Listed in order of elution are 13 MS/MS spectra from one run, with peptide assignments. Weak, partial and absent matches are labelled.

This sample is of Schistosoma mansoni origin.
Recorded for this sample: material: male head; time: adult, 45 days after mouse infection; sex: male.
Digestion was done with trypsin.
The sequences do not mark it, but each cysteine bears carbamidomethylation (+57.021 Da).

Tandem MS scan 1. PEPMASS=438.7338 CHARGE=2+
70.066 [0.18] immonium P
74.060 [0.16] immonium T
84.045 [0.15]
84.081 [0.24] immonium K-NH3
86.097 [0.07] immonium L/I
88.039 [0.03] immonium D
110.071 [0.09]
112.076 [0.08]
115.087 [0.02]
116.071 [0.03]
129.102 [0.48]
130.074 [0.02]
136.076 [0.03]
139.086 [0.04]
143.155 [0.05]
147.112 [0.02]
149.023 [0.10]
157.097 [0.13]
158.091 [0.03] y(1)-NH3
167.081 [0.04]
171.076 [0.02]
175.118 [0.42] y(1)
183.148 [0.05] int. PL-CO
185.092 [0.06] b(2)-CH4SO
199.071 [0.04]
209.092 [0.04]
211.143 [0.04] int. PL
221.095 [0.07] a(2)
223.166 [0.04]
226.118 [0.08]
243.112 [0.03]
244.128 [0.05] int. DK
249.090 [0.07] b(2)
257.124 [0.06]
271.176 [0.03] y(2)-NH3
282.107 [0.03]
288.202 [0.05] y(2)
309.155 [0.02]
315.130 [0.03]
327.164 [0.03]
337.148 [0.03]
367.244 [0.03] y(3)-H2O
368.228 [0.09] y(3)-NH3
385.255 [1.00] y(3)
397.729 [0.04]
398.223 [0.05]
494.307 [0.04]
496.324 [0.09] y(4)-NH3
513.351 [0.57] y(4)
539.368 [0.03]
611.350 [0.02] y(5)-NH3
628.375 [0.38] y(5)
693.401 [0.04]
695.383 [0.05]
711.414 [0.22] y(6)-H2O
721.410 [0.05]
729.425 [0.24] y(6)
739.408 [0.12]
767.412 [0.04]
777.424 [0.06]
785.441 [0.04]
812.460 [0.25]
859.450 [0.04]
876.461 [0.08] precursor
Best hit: M[Oxidation]TDKPLR (high)
Molecular formula: C36H65N11O12S
Calculated mass: 875.4535 Da
Bond coverage: 6 of 6

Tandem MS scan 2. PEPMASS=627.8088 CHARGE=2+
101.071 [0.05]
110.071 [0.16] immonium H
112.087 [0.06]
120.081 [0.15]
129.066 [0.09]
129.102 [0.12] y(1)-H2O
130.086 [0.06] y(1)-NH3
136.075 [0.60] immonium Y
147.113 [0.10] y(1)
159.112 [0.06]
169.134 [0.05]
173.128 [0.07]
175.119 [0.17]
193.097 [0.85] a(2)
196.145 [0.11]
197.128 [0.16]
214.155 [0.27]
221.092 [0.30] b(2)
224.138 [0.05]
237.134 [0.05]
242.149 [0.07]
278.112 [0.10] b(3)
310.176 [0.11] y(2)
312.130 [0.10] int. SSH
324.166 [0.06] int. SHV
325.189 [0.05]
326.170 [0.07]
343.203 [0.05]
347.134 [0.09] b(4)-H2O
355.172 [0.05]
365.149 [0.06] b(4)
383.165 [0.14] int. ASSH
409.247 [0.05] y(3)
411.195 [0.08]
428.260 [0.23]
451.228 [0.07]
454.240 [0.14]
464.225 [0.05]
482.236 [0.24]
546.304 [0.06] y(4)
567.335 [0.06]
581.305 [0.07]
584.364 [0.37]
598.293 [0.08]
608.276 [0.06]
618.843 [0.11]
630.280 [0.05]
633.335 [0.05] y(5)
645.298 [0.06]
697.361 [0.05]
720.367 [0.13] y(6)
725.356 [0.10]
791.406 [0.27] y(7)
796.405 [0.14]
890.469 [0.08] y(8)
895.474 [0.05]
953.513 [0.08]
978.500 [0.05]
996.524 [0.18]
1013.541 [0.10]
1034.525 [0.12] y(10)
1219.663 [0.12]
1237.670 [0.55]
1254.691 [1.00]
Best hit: GYGSVASSHVYK (high)
Molecular formula: C56H83N15O18
Calculated mass: 1253.6041 Da
Bond coverage: 10 of 11
Organism: Schistosoma mansoni

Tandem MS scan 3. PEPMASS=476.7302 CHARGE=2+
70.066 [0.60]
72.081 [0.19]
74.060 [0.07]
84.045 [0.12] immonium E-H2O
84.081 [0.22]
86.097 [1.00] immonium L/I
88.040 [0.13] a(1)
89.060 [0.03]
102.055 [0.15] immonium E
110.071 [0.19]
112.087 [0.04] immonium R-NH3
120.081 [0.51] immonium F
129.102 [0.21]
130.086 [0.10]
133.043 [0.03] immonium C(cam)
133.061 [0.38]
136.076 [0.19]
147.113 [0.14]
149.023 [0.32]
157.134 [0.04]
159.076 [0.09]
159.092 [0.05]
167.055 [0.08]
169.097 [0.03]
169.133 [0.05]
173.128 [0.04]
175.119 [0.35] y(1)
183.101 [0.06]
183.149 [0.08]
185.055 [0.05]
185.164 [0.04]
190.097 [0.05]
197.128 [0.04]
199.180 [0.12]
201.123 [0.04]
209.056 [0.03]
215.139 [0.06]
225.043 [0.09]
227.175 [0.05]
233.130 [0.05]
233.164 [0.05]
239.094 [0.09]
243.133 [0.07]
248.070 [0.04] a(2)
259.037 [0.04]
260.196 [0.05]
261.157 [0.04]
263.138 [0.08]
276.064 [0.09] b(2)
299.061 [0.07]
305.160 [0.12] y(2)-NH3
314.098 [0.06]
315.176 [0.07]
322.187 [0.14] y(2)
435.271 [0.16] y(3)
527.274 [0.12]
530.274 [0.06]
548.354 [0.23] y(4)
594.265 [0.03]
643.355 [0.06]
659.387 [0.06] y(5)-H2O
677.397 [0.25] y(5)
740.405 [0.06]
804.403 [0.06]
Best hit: DCELIFR (high)
Molecular formula: C41H65N11O13S
Calculated mass: 951.4484 Da
Bond coverage: 5 of 6

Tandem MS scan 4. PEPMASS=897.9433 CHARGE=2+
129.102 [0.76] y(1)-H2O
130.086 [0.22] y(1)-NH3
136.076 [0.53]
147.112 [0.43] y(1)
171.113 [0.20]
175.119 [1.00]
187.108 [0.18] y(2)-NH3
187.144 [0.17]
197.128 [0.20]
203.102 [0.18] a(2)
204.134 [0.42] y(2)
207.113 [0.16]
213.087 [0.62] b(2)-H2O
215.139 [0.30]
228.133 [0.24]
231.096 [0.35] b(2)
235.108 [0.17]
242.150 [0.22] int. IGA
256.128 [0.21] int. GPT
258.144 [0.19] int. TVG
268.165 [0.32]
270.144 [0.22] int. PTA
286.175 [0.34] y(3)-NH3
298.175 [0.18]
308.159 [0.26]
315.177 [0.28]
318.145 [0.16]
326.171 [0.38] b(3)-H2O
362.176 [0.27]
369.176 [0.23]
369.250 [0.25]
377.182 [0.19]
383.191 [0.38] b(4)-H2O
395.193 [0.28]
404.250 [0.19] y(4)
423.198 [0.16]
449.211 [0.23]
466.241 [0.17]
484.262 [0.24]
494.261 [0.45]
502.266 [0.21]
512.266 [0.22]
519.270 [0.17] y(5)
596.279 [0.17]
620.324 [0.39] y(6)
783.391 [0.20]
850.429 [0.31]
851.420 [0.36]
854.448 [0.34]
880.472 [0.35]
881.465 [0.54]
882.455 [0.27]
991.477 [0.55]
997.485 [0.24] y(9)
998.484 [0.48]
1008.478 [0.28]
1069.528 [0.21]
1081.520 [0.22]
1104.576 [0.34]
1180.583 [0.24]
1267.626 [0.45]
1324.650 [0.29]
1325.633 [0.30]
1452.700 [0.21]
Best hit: ETIGAGPTAFTETDTVGK (fairly high)
Molecular formula: C77H123N19O30
Calculated mass: 1793.8683 Da
Bond coverage: 7 of 17
Organism: Schistosoma mansoni

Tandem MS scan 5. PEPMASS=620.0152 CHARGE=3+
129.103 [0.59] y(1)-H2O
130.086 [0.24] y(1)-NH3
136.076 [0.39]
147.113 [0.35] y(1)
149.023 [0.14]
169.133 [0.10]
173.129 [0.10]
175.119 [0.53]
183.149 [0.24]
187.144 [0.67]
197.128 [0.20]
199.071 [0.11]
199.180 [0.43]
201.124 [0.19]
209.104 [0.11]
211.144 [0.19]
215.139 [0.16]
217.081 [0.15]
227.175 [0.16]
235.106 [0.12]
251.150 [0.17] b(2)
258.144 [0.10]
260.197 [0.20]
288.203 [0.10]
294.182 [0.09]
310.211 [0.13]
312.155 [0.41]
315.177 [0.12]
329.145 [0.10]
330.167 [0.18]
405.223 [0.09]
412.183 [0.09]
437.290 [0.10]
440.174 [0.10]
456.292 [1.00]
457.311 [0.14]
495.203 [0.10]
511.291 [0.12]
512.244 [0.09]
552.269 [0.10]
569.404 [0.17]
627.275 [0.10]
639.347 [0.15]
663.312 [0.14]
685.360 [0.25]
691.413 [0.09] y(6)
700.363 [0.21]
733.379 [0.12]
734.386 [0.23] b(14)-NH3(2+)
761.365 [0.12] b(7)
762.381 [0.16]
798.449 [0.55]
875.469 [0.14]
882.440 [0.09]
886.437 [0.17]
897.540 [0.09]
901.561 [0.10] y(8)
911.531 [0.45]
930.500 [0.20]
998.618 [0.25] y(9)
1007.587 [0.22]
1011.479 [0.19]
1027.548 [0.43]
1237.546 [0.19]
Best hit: LHQGTSHVPPIIGFLNK (fairly high)
Molecular formula: C86H136N24O22
Calculated mass: 1857.0261 Da
Bond coverage: 6 of 16
Organism: Schistosoma mansoni

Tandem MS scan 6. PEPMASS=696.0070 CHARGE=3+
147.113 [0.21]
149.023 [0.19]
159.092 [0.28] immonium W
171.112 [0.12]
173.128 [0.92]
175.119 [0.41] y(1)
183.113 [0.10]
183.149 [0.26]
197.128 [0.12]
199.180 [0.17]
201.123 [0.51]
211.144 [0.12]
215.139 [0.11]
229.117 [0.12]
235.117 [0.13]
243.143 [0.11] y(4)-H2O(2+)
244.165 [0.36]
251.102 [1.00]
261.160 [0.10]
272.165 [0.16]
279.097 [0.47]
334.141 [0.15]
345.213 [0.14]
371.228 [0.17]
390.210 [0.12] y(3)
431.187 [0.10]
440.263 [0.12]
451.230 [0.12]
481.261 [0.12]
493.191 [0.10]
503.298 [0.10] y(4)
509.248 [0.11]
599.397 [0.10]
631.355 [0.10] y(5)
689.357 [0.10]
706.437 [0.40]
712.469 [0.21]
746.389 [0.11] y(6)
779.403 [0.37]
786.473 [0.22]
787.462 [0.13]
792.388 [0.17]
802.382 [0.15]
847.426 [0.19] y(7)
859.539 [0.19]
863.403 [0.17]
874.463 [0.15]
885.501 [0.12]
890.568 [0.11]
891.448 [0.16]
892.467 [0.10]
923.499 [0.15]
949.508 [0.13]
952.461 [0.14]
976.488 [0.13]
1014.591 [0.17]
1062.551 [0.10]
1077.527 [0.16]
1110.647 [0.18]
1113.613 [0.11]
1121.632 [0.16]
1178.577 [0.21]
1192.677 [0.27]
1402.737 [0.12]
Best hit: SAWLPHSMSEITDQISQR (fairly high)
Molecular formula: C89H140N26O30S
Calculated mass: 2084.9949 Da
Bond coverage: 6 of 17
Organism: Schistosoma mansoni
Probable second peptide in the scan: SIADFFLINKPK (2+, m/z 696.90): 147.113 y(1), 201.123 b(2), 244.165 y(2), 712.469 y(6), 859.539 y(7), 1121.632 y(9), 1192.677 y(10)

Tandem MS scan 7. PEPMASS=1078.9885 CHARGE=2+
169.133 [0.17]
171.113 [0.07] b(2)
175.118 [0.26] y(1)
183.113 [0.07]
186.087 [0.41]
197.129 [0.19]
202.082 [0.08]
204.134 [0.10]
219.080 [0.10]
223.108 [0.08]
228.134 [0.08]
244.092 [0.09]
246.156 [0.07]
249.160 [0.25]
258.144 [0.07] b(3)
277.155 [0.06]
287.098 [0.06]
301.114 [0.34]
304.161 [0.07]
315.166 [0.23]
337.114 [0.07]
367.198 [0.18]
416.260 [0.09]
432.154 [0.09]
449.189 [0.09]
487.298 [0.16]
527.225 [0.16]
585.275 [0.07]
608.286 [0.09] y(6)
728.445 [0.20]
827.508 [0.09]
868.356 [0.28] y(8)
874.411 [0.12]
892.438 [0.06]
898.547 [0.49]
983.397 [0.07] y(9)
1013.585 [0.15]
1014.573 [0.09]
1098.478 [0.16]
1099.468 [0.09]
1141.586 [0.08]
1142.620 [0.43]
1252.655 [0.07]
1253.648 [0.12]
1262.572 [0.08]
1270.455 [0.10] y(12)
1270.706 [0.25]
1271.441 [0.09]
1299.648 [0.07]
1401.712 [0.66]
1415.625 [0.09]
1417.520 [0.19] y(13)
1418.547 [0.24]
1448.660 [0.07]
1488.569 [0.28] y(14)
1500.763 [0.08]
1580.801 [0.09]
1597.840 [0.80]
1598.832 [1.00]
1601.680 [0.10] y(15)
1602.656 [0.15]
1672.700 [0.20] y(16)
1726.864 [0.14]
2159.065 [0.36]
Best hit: AVSNLALAFGDDDMESGAMSR (fairly high)
Molecular formula: C88H141N25O34S2
Calculated mass: 2155.9514 Da
Bond coverage: 11 of 20

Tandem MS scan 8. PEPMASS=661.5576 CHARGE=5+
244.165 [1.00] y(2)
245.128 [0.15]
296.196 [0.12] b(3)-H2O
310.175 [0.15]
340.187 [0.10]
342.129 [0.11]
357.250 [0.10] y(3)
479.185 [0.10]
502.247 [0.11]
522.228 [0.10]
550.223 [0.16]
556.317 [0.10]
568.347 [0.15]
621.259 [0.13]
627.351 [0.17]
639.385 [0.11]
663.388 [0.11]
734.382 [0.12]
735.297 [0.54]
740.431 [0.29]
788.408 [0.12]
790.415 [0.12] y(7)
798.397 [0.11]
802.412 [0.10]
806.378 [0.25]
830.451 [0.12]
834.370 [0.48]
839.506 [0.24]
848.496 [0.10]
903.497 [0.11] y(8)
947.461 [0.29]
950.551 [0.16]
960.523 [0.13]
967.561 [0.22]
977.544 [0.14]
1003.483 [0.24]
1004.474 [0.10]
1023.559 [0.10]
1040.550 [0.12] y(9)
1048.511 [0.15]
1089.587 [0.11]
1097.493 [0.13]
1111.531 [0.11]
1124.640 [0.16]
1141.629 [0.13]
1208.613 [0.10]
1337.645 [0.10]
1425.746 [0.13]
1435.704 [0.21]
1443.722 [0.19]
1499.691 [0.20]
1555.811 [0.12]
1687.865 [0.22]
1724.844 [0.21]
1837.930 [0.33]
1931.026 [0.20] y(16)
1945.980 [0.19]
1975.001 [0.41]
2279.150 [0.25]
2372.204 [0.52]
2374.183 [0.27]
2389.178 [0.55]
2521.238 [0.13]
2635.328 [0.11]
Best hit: VITLPEDHAANVLYINHHLLHLSSQMIPK (low)

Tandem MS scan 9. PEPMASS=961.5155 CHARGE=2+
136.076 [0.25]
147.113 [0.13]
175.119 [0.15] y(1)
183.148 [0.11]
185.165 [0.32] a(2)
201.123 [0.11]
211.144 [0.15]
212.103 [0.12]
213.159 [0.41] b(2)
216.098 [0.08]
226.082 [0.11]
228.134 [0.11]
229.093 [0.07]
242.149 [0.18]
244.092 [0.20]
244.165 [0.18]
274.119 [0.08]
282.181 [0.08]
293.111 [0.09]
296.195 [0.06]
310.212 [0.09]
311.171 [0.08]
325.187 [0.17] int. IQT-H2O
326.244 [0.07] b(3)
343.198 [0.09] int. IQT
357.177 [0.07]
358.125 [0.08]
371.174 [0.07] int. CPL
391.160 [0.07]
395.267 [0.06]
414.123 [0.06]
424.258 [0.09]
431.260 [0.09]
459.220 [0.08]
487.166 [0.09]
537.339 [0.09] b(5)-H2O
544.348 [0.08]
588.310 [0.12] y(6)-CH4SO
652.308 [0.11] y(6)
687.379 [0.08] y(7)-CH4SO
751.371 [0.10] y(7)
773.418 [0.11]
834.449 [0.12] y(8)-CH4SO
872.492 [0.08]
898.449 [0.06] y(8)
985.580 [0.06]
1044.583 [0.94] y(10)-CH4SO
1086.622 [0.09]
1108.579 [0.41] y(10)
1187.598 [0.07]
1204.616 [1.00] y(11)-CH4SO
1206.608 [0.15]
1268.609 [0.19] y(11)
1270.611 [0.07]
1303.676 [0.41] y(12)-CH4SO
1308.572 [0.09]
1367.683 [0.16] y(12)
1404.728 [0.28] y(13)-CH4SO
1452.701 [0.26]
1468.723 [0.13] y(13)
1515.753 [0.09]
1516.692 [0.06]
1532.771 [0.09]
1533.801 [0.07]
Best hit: VIIQTVCPLFVATAM[Oxidation]SR (high)
Molecular formula: C85H144N22O24S2
Calculated mass: 1921.0165 Da
Bond coverage: 10 of 16
Organism: Schistosoma mansoni

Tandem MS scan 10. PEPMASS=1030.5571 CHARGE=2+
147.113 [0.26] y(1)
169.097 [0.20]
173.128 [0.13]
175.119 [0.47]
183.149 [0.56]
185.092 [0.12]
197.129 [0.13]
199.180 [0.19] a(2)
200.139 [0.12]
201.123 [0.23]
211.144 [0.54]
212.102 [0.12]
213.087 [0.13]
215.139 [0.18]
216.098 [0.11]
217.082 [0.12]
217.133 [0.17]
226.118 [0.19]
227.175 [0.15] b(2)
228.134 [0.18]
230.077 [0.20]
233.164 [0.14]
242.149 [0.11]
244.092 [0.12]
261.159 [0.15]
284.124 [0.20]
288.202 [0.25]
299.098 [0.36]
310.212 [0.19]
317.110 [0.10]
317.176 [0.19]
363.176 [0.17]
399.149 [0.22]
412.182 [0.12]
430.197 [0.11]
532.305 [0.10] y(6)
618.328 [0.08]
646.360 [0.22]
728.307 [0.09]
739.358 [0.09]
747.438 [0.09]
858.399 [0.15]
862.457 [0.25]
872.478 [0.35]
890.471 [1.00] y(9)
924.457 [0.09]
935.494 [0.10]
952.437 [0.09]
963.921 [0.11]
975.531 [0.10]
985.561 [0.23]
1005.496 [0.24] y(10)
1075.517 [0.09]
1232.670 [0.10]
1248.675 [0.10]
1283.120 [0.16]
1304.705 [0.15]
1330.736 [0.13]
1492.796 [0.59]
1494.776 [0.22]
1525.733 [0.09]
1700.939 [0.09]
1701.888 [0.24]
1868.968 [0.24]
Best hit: LIPIVGDTFVDPNFGTGAVK (fairly high)
Molecular formula: C96H150N22O28
Calculated mass: 2059.0990 Da
Bond coverage: 5 of 19
Organism: Schistosoma mansoni

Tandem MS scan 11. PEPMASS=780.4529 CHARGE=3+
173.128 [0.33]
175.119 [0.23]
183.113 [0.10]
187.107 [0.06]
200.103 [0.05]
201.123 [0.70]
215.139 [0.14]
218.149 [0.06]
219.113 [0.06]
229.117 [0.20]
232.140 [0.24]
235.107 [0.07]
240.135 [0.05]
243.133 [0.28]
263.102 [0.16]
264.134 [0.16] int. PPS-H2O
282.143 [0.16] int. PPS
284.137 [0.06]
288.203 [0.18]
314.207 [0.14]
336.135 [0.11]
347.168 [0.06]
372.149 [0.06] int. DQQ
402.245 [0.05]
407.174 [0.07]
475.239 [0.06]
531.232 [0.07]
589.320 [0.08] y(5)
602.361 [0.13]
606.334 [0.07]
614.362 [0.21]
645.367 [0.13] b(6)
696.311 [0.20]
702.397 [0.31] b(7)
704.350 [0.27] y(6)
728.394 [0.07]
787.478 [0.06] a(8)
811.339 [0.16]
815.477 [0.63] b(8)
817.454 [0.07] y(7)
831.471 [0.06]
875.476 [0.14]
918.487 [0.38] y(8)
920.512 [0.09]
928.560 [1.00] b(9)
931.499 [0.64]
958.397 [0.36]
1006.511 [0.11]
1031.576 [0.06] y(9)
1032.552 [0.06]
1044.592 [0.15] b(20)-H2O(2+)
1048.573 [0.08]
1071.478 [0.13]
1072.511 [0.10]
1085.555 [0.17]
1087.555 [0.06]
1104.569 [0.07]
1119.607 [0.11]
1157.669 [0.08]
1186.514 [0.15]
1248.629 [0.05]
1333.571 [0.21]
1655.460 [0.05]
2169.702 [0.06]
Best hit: [Gln->pyro-Glu]-QLLGIHGLLPPSVLTLDQQVSK (fairly high)
Molecular formula: C107H179N27O31
Calculated mass: 2338.3260 Da
Bond coverage: 9 of 21
Probable second peptide in the scan: SILEIMFNPWIAK (2+, m/z 781.42): 201.123 b(2), 218.149 y(2), 314.207 b(3), 614.362 y(5), 875.476 y(7), 1006.511 y(8), 1119.607 y(9)

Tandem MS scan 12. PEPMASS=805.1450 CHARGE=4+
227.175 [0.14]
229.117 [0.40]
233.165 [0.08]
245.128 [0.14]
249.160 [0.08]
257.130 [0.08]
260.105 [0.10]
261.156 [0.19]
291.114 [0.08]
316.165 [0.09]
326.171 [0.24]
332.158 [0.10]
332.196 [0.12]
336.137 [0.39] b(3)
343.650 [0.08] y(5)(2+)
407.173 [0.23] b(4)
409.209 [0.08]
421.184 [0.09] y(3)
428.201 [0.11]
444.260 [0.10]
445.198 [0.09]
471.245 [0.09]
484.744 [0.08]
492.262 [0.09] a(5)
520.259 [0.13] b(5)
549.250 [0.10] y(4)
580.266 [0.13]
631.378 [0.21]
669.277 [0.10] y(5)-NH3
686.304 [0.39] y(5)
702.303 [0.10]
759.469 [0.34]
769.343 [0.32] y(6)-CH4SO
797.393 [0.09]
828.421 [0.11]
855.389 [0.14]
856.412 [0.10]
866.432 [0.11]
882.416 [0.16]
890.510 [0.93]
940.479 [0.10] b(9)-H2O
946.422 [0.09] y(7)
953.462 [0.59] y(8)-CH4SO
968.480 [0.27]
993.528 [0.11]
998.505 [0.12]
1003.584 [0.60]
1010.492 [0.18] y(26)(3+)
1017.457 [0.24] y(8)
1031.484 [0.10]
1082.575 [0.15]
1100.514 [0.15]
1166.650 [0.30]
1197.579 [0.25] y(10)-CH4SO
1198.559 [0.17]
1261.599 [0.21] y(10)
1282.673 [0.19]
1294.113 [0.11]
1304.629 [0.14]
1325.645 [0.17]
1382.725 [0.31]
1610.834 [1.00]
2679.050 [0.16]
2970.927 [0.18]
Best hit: GMFALLPLDTFSHGILENPFALM[Oxidation]HQMDR (fairly high)
Molecular formula: C145H221N37O40S3
Calculated mass: 3216.5559 Da
Bond coverage: 10 of 27
Probable second peptide in the scan: DLTDYLMKILTER (2+, m/z 805.93): 229.117 b(2), 631.378 y(5), 759.469 y(6), 890.510 y(7), 1166.650 y(9), 1382.725 y(11)

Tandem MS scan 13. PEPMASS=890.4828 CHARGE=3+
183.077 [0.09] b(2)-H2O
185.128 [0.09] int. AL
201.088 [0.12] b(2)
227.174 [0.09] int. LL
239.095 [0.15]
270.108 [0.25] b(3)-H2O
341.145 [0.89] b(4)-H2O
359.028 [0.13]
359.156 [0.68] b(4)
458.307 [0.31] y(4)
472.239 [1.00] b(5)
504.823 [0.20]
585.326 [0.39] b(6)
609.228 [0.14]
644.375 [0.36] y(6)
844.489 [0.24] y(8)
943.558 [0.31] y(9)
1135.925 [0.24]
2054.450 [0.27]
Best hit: [Acetyl]-SASALLILSEGAEEIEAVTVADVLAR (fairly high)
Molecular formula: C116H197N29O42
Calculated mass: 2668.4171 Da
Bond coverage: 8 of 25
Organism: Schistosoma mansoni